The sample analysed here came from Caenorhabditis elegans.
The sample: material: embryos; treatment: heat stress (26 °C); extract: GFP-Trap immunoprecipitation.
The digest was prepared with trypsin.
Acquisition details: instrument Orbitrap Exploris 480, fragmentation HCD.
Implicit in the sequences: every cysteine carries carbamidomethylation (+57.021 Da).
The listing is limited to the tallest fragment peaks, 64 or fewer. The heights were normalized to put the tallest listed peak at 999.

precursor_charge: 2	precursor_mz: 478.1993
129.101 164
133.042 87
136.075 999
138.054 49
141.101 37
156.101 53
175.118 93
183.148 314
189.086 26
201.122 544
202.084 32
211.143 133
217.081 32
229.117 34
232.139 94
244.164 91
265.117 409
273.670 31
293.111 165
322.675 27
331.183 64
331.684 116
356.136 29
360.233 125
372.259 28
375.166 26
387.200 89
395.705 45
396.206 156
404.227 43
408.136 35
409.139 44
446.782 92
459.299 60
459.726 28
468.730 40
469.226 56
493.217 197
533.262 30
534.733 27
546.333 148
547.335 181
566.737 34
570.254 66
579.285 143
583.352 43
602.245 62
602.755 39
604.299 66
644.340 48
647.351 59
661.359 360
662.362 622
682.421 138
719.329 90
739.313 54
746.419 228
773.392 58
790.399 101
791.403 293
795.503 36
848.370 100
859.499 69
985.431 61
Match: TDCPSGYR
Estimated confidence: 0.85
Other contenders: something unlisted (0.15)
Mods: only the fixed ones | Error: -2.6 ppm | Bonds covered: 3 of 7 | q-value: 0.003 | From protein: Papilin (mlt-11, B9WRT9) | Position in protein: 502-509 | Species: Caenorhabditis elegans | Neutral mass: 954.384 Da | Residues the ladder does not order: T1-D2, P4-Y7
Ions assigned:
175.118 → y1+
579.285 → y5+
739.313 → y6+
217.081 → b2+
189.086 → a2+
133.042 → imm(C(cam))
136.075 → imm(Y)